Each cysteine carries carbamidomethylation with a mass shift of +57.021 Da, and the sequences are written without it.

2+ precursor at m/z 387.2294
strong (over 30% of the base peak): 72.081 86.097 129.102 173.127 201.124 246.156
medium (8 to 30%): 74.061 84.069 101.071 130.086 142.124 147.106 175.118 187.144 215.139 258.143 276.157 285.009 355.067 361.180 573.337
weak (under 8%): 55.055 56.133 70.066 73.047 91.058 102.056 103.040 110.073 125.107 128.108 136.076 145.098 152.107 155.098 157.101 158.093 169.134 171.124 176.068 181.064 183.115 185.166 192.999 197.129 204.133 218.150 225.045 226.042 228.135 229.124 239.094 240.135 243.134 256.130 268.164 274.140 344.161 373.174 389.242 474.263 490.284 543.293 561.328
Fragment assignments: {"175.118": "y1", "246.156": "y2", "361.180": "y3", "474.263": "y4", "573.337": "y5", "201.124": "b2", "158.093": "y1-NH3", "344.161": "y3-NH3", "229.124": "y4-NH3^2+", "183.115": "b2-H2O", "74.061": "a1", "173.127": "a2", "72.081": "V immonium", "86.097": "L/I immonium"}
Sequence: TVVIDAR, probability 99%
PTMs: none
Mass error: -0.1 ppm
Intensity explained: 52%
Backbone bonds with an ion: 5 of 6
Protein match: Pyruvate oxidase (spxB, Q54970)
Organism: Streptococcus pneumoniae
Measured neutral mass: 772.444 Da
Order not shown by the fragments: T1-V2

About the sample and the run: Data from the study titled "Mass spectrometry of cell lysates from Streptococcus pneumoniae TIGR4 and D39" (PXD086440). The study covers Streptococcus pneumoniae TIGR4 and Streptococcus pneumoniae D39. Cell lysates of Streptococcus pneumoniae strains TIGR4, a TIGR4 prp deletion mutant and D39 were fractionated by size-exclusion chromatography to identify an unknown protease. Protein bands from SDS-PAGE of the collected fractions were excised and identified by LC-MS/MS. The proteins had been digested by trypsin. Analysis was carried out on Q Exactive HF.